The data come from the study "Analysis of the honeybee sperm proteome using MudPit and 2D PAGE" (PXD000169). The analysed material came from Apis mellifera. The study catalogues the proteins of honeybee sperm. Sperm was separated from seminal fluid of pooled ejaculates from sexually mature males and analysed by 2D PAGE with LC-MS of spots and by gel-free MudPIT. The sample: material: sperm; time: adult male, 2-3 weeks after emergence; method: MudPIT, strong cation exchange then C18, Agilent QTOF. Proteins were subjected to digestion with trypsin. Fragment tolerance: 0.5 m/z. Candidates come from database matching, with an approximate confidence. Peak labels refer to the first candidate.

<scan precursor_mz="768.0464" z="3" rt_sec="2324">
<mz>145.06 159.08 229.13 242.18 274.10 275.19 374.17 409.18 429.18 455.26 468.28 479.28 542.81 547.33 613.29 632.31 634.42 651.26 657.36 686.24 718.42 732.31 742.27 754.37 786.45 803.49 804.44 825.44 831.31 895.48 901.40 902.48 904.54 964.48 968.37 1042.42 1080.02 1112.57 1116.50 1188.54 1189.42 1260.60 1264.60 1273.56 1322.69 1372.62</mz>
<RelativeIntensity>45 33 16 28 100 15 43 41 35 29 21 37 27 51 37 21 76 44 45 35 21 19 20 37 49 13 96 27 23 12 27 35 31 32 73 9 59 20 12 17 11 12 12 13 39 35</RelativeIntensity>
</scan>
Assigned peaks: y5 at 657.36, y6 at 754.37, y11(2+) at 686.24, y19(2+) at 1116.50, b12 at 1322.69, b13(2+) at 718.42, b5-H2O at 468.28
Rank 1: AMIGLFPSNYVEILPYDGM(ox)R (prob. 0.70)